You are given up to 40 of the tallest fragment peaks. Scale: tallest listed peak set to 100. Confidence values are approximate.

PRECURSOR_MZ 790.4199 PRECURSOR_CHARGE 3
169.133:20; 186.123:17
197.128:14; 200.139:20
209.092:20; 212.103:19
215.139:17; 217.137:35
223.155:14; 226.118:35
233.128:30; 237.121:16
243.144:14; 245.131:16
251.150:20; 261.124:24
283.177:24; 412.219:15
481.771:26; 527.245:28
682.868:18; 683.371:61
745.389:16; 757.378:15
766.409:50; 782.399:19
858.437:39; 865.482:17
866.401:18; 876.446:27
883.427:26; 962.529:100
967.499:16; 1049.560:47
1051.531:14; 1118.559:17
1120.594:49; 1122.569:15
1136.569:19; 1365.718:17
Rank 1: MITQTSLTPYIASPVSAYQVAK (probable, 90%)
Modified residues: none; Elemental formula: C107H173N25O33S; Precursor mass error: +1.3 ppm; Intensity explained: 57%; Cleavages seen: 8 of 21; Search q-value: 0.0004; Precursor neutral mass: 2368.238 Da
What each peak is: 169.133 [internal PV-CO], 197.128 [internal PV], 200.139 [y2-H2O], 215.139 [internal IT], 217.137 [a2], 233.128 [internal PY-CO], 245.131 [b2], 261.124 [internal PY], 481.771 [y9++], 757.378 [b7-H2O], 766.409 [y7], 858.437 [b8-H2O], 865.482 [y8], 876.446 [b8], 962.529 [y9], 1049.560 [y10], 1118.559 [b10-H2O], 1120.594 [y11], 1136.569 [b10]

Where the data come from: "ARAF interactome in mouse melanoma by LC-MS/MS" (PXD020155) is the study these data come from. Sampled organism(s): Mus musculus. The sample: strain: NRAS-mutated mouse melanoma cells; material: cultured melanoma cells; medium: HAM F-12 with 10% fetal bovine serum; extract: anti-ARAF immunoprecipitation, on-bead tryptic digest. Digestion of the proteins employed trypsin. Run on Q Exactive HF-X, fragmented with HCD.